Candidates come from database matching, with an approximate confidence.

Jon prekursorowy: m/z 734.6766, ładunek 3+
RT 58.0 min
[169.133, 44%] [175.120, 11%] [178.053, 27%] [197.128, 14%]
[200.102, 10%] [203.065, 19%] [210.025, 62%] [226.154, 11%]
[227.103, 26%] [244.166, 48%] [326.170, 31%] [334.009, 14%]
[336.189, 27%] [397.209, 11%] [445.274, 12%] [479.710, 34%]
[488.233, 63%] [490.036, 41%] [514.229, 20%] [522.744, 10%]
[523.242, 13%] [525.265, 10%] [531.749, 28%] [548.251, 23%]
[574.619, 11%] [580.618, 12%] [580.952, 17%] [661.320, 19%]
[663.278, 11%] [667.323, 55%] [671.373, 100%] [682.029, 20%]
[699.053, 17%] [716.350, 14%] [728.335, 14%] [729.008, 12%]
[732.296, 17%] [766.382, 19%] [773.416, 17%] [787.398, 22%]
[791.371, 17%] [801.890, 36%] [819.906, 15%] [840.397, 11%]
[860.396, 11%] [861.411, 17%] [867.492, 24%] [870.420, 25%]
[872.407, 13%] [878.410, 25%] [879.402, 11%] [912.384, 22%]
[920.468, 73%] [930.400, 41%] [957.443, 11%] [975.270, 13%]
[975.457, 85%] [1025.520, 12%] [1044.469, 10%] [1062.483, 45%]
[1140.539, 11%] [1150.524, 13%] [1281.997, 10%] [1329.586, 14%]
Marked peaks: b2 (203.065) | y2-H2O (226.154) | y2 (244.166) | y9²⁺ (488.233) | b10²⁺ (514.229) | y10-H2O²⁺ (522.744) | y10-NH3²⁺ (523.242) | y10²⁺ (531.749) | y5 (548.251) | y6 (663.278) | y19³⁺ (667.323) | p-NH3³⁺ (729.008) | y15²⁺ (766.382) | y7 (791.371) | y16²⁺ (801.890) | y8-H2O (860.396) | y17-H2O²⁺ (861.411) | y17²⁺ (870.420) | y8 (878.410) | b9-H2O (912.384) | b9 (930.400) | y9-H2O (957.443) | y9 (975.457) | y10-H2O (1044.469) | y10 (1062.483) | b11 (1140.539)
Call: SDPYHATTGPLSPSKDC(cam)GSPK
Confidence: 99%
Runners-up: none in contention
Modifications: carbamidomethylation on C17
Molecular formula: C93H144N26O34S
Calculated monoisotopic mass: 2201.0059 Da
Precursor error: +0.9 ppm
Protein: Gap junction alpha-1 protein (Gja1, P23242)
Location: 244-264
Species: Mus musculus
Observed mass: 2201.008 Da
Residues whose order the peaks leave open: S1-D2, P3-Y4, T7-G9, C17-S19, P20-K21

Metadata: The analysed material came from Mus musculus. The study seeks factors that silence germline genes in mouse embryonic stem cells, using a genome-wide CRISPR knockout screen with a Dazl-GFP reporter. For proteomics, endogenous USP7 was immunoprecipitated from wild-type and Usp7-knockout embryonic stem cells in three independent experiments. The knockout cells serve as the negative control for identifying USP7 interactors. Experimental condition: material: embryonic stem cells; genotype: Usp7 knockout; treatment: anti-USP7 immunoprecipitation; extract: USP7 immunoprecipitate. Digest: trypsin. Instrument | Q Exactive Plus.